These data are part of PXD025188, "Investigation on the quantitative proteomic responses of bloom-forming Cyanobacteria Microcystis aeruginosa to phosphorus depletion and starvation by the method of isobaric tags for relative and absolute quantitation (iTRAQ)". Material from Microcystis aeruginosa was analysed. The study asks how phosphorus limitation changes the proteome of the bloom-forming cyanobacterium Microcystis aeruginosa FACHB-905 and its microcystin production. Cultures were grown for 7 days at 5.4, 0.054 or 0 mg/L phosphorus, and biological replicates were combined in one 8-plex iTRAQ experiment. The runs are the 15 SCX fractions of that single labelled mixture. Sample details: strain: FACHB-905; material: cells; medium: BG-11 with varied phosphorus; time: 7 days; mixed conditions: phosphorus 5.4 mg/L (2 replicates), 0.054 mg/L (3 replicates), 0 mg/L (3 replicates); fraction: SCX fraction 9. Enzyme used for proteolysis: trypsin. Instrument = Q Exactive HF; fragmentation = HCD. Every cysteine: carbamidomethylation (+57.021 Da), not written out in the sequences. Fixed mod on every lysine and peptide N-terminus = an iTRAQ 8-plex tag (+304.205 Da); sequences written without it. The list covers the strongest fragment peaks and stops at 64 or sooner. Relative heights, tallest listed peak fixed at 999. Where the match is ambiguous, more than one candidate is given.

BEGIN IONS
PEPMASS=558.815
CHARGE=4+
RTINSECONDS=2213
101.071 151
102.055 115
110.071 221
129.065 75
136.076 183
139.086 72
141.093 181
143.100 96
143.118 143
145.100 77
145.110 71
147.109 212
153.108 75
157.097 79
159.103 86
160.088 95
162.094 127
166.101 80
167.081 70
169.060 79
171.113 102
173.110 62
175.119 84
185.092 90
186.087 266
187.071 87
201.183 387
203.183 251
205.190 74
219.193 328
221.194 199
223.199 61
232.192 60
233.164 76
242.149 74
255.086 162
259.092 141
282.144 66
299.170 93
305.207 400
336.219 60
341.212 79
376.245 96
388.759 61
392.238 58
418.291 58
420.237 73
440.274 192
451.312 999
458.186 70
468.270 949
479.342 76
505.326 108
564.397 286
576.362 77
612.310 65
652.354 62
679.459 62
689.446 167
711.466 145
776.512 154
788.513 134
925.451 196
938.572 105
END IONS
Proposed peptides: {"YPSSGELQGIGQFLK": "99%"}
Mods: only the fixed ones; Theoretical neutral mass: 2231.2411 Da; Intensity explained: 41%; Bonds covered: 7 of 14; Protein's organism: Microcystis aeruginosa; Precursor neutral mass: 2231.231 Da
Assignments: Q immonium (101.071); E immonium (102.055); Y immonium (136.076); internal LQG (299.170); intact tag (305.207); a1 (440.274); y1 (451.312); internal PSSGE (458.186); b1 (468.270); y6++ (505.326); y2 (564.397); b3 (652.354); y3 (711.466); b6 (925.451)